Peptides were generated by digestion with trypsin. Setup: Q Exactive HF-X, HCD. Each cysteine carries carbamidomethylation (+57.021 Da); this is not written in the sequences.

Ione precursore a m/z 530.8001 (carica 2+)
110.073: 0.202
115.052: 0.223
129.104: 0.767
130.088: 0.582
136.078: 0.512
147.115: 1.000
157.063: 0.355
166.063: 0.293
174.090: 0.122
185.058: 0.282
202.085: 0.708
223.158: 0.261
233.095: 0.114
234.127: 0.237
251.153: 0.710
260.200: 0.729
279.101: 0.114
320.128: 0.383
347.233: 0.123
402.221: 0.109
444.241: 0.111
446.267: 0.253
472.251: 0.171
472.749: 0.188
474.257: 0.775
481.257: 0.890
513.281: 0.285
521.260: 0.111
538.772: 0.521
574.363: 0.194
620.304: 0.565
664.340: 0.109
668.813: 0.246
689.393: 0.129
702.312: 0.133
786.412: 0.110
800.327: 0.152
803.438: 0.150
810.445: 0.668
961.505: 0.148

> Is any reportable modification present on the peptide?
No, none to report.

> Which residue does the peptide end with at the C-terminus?
Lysine, K.

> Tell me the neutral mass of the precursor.
Take the m/z, subtract 1.00728, multiply what remains by 2, and you get 1059.586 Da.

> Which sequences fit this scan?
LHGYKDTVK - secure, 99%

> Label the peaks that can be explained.
ion	m/z
y1	147.115
y3	347.233
y7	810.445
y8^2	474.257
b2	251.153
y1-H2O	129.104
y1-NH3	130.088
a2	223.158
immonium H	110.073
immonium Y	136.078

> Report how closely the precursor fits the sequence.
Calc. m/z 530.7929, error +13.5 ppm.

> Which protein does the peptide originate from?
YtxH domain-containing protein (RAK27_12110, A0AAW9JV24, Carnobacterium maltaromaticum), residues 103 to 111.

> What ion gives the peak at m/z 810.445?
The ion at m/z 810.445 is y7, corresponding to the last 7 residues (GYKDTVK), charge 1+.